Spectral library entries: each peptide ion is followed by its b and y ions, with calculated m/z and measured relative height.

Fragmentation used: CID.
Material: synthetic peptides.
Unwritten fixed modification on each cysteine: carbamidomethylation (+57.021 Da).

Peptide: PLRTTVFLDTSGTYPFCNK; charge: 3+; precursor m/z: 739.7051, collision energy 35
261.1557   4 [y2], 333.1574   5 [y5²⁺], 367.2452   4 [b3], 408.2423   3 [b7²⁺], 414.6891   4 [y6²⁺], 421.1864   6 [y3]
465.2129   4 [y7²⁺], 468.2929   2 [b4], 493.7237   1 [y8²⁺], 522.2979   21 [b9²⁺], 537.2397   4 [y9²⁺], 568.2548   3 [y4]
569.3406   3 [b5], 572.8217   20 [b10²⁺], 587.7635   3 [y10²⁺], 616.3377   13 [b11²⁺], 645.2770   10 [y11²⁺], 665.3076   100 [y5]
668.4090   9 [b6], 695.3723   13 [b13²⁺], 776.9039   45 [b14²⁺], 815.4774   7 [b7], 828.3709   23 [y6], 898.9645   10 [b16²⁺]
928.5615   7 [b8], 929.4186   15 [y7], 978.9799   8 [b17²⁺], 986.4400   20 [y8], 1036.0013   7 [b18²⁺], 1043.5884   7 [b9]
1073.4720   9 [y9], 1144.6361   3 [b10], 1174.5198   3 [y10], 1231.6681   3 [b11], 1288.6896   1 [b12], 1289.5466   3 [y11]
1389.7373   1 [b13], 1552.8005   1 [b14]

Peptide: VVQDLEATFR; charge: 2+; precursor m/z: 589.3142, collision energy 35
175.1190   7 [y1], 322.1874   33 [y2], 327.2027   4 [b3], 423.2350   95 [y3], 426.2165   37 [y7²⁺], 490.2458   2 [y8²⁺]
494.2722   100 [y4], 539.7800   2 [y9²⁺], 555.3137   4 [b5], 623.3148   1 [y5], 684.3563   12 [b6], 736.3988   4 [y6]
755.3934   13 [b7], 851.4258   17 [y7], 856.4411   6 [b8], 1003.5095   6 [b9]

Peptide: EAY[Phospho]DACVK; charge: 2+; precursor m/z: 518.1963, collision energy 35
147.1128   10 [y1], 201.0870   4 [b2], 246.1812   46 [y2], 406.2119   100 [y3], 418.1564   37 [y6²⁺], 444.1166   3 [b3]
453.6750   7 [y7²⁺], 477.2490   39 [y4], 559.1436   3 [b4], 592.2759   38 [y5], 630.1807   5 [b5], 835.3056   34 [y6]
889.2798   8 [b7], 906.3427   3 [y7]

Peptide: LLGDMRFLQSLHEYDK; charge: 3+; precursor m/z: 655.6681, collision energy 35
227.1754   4 [b2], 346.1559   1 [y5²⁺], 399.2238   2 [b4], 425.2031   2 [y3], 554.2457   3 [y4], 581.3079   3 [b10²⁺]
637.8499   10 [b11²⁺], 640.3195   6 [y10²⁺], 691.3046   5 [y5], 706.3794   1 [b12²⁺], 718.3701   2 [y11²⁺], 770.9007   4 [b13²⁺]
783.8903   23 [y12²⁺], 833.4338   2 [b7], 841.4037   4 [y13²⁺], 852.4323   2 [b14²⁺], 869.9145   100 [y14²⁺], 891.4207   3 [y7]
909.9458   14 [b15²⁺], 926.4565   16 [y15²⁺], 946.5179   1 [b8]

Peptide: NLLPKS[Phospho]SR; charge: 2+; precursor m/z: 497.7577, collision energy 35
175.1190   10 [y1], 228.1343   23 [b2], 262.1510   13 [y2], 279.1258   3 [y4²⁺], 283.6867   3 [b5²⁺], 327.6522   4 [y5²⁺]
341.2183   67 [b3], 367.1859   4 [b6²⁺], 384.1942   40 [y6²⁺], 410.7019   12 [b7²⁺], 429.1494   10 [y3], 438.2711   8 [b4]
440.7362   58 [y7²⁺], 557.2443   18 [y4], 566.3661   5 [b5], 654.2971   100 [y5], 733.3644   4 [b6], 767.3811   19 [y6]
820.3964   4 [b7]

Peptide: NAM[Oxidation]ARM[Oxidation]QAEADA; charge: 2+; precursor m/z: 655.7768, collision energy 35
405.1616   2 [y4], 453.6996   2 [b8²⁺], 454.2005   4 [y8²⁺], 476.1987   1 [y5], 489.7191   13 [y9²⁺], 518.2209   3 [b9²⁺]
553.7395   100 [b10²⁺], 560.2609   4 [b5], 563.2368   9 [y10²⁺], 598.7554   1 [y11²⁺], 611.2530   4 [b11²⁺], 906.3920   9 [b8]
907.3938   10 [y8], 978.4309   4 [y9], 1106.4717   8 [b10], 1125.4663   2 [y10]

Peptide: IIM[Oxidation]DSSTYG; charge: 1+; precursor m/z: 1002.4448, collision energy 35
374.2108   2 [b3], 489.2378   6 [b4], 576.2698   14 [b5], 629.2413   3 [y6], 663.3018   6 [b6], 764.3495   17 [b7]
776.2767   9 [y7], 927.4128   100 [b8]

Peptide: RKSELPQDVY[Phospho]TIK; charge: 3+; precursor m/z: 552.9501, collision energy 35
186.6213   1 [b3²⁺], 260.1969   1 [y2], 285.2033   4 [b2], 307.6847   5 [b5²⁺], 352.1750   2 [y5²⁺], 356.2110   12 [b6²⁺]
361.2445   2 [y3], 372.2354   4 [b3], 409.6884   2 [y6²⁺], 420.2403   25 [b7²⁺], 473.7177   4 [y7²⁺], 477.7538   35 [b8²⁺]
501.2780   11 [b4], 522.2441   100 [y8²⁺], 527.2880   22 [b9²⁺], 578.7861   8 [y9²⁺], 604.2742   19 [y4], 614.3621   67 [b5]
643.3074   1 [y10²⁺], 648.8029   2 [b10²⁺], 699.3267   9 [b11²⁺], 703.3426   20 [y5], 711.4148   1 [b6], 750.8709   1 [y12²⁺]
755.8687   14 [b12²⁺], 818.3696   34 [y6], 839.4734   2 [b7], 946.4282   1 [y7], 954.5003   2 [b8], 1043.4810   7 [y8]

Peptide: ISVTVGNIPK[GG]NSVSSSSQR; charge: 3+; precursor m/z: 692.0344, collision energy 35
201.1234   1 [b2], 282.6404   6 [y5²⁺], 300.1918   1 [b3], 390.2096   4 [y3], 401.2395   5 [b4], 477.2416   8 [y4]
500.3079   12 [b5], 557.3293   2 [b6], 562.3271   2 [b10²⁺], 564.2736   15 [y5], 597.2971   4 [y10²⁺], 619.3486   9 [b11²⁺]
645.8235   85 [y11²⁺], 651.3057   70 [y6], 662.8646   5 [b12²⁺], 671.3723   8 [b7], 702.3655   12 [y12²⁺], 712.3988   9 [b13²⁺]
750.3741   16 [y7], 755.9149   4 [b14²⁺], 759.3870   12 [y13²⁺], 784.4564   19 [b8], 787.8977   100 [y14²⁺], 799.4308   2 [b15²⁺]
837.4061   42 [y8], 881.5091   1 [b9], 887.9557   44 [y16²⁺], 937.4899   19 [y17²⁺], 951.4490   6 [y9], 981.0060   16 [y18²⁺]
1123.6470   2 [b10], 1290.6396   3 [y11]

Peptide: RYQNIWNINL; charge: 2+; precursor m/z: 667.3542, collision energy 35
246.1448   41 [y2], 320.1717   1 [b2], 359.2289   14 [y3], 431.2219   5 [b6²⁺], 448.2303   8 [b3], 473.2718   20 [y4]
488.2434   17 [b7²⁺], 544.7855   91 [b8²⁺], 562.2732   12 [b4], 601.8069   51 [b9²⁺], 659.3511   51 [y5], 675.3573   87 [b5]
772.4352   5 [y6], 861.4366   57 [b6], 886.4781   4 [y7], 975.4796   40 [b7], 1088.5636   100 [b8], 1202.6066   2 [b9]

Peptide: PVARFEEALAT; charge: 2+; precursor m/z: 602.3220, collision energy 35
191.1026   3 [y2], 286.1712   2 [b5²⁺], 350.6925   1 [b6²⁺], 415.2138   4 [b7²⁺], 424.2667   2 [b4], 450.7323   21 [b8²⁺]
504.2664   2 [y5], 507.2744   67 [b9²⁺], 542.7929   100 [b10²⁺], 553.7957   2 [y10²⁺], 571.3351   5 [b5], 700.3777   5 [b6]
829.4203   6 [b7], 900.4574   17 [b8], 1007.5156   1 [y9], 1013.5414   23 [b9], 1084.5786   4 [b10]

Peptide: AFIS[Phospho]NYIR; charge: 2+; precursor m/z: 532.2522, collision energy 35
175.1190   38 [y1], 219.1128   45 [b2], 283.1583   3 [y4²⁺], 288.2030   36 [y2], 332.1969   23 [b3], 366.6574   5 [y5²⁺]
423.1995   100 [y6²⁺], 451.2664   30 [y3], 496.7337   36 [y7²⁺], 499.1952   22 [b4], 565.3093   18 [y4], 613.2382   9 [b5]
732.3076   79 [y5], 776.3015   12 [b6], 845.3917   61 [y6], 889.3856   19 [b7]

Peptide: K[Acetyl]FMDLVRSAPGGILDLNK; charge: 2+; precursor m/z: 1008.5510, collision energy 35
318.1812   2 [b2], 374.2398   10 [y3], 449.2217   4 [b3], 489.2667   9 [y4], 564.2487   10 [b4], 594.3157   1 [b10²⁺]
602.3508   8 [y5], 620.8541   1 [y12²⁺], 622.8264   2 [b11²⁺], 651.3372   4 [b12²⁺], 670.3882   2 [y13²⁺], 677.3327   4 [b5]
707.8792   4 [b13²⁺], 715.4349   2 [y6], 726.9303   18 [y14²⁺], 764.4213   3 [b14²⁺], 772.4564   6 [y7], 776.4011   7 [b6]
784.4437   7 [y15²⁺], 821.9347   7 [b15²⁺], 829.4778   4 [y8], 849.9640   8 [y16²⁺], 878.4767   4 [b16²⁺], 923.4982   24 [y17²⁺]
926.5306   61 [y9], 932.5023   16 [b7], 935.4982   10 [b17²⁺], 997.5677   9 [y10], 1019.5342   8 [b8], 1084.5997   10 [y11]
1090.5714   100 [b9], 1187.6241   4 [b10], 1240.7008   13 [y12], 1244.6456   10 [b11], 1301.6671   7 [b12], 1339.7692   8 [y13]
1414.7511   22 [b13], 1452.8533   14 [y14], 1527.8352   19 [b14], 1567.8802   3 [y15], 1642.8622   37 [b15], 1698.9208   2 [y16]
1755.9462   14 [b16], 1869.9891   4 [b17]

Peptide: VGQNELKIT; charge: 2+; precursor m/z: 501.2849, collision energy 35
157.0972   5 [b2], 233.1496   30 [y2], 285.1557   11 [b3], 359.2107   1 [y6²⁺], 361.2445   34 [y3], 385.2138   20 [b7²⁺]
399.1987   9 [b4], 423.2400   26 [y7²⁺], 441.7558   64 [b8²⁺], 451.7507   6 [y8²⁺], 474.3286   33 [y4], 528.2413   15 [b5]
603.3712   11 [y5], 641.3253   36 [b6], 717.4141   30 [y6], 769.4203   100 [b7], 845.4727   3 [y7], 882.5043   71 [b8]
902.4942   14 [y8]